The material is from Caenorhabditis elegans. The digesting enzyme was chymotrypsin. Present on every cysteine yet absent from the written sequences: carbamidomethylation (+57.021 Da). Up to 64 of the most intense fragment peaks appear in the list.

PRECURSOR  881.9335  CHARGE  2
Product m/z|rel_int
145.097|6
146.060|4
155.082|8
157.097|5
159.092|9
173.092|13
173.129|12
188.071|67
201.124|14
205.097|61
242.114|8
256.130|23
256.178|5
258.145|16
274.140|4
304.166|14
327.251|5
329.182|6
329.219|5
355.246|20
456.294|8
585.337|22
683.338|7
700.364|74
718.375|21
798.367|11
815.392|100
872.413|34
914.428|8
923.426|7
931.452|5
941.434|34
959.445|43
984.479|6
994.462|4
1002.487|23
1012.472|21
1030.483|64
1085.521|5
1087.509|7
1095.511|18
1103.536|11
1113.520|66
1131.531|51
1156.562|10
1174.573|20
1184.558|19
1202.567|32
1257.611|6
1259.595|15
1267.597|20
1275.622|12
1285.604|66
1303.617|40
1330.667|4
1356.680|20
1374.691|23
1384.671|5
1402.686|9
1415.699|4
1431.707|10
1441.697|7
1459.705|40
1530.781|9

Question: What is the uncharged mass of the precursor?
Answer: (m/z − 1.00728) × 2 = 1761.852 Da.

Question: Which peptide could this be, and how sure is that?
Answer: {"RVVTEDN[+0.9840]GSATATVGVW": "99%"}

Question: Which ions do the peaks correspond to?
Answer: 145.097: AT-CO internal, 155.082: AT-H2O internal, 157.097: VG internal, 159.092: Imm-W, 173.092: AT internal, 173.129: VT-CO internal, 201.124: VT internal, 205.097: y1, 256.130: TAT-H2O internal, 256.178: b2, 258.145: TVG internal, 274.140: TAT internal, 304.166: y2, 327.251: a3, 329.182: ATVG internal, 355.246: b3, 456.294: b4, 585.337: b5, 683.338: b6-NH3, 700.364: b6, 798.367: b7-NH3, 815.392: b7, 872.413: b8, 931.452: a9, 941.434: b9-H2O, 959.445: b9, 1002.487: a10, 1012.472: b10-H2O, 1030.483: b10, 1103.536: a11, 1113.520: b11-H2O, 1131.531: b11, 1174.573: a12, 1184.558: b12-H2O, 1202.567: b12, 1275.622: a13, 1285.604: b13-H2O, 1303.617: b13, 1374.691: a14, 1384.671: b14-H2O, 1402.686: b14, 1431.707: a15, 1441.697: b15-H2O, 1459.705: b15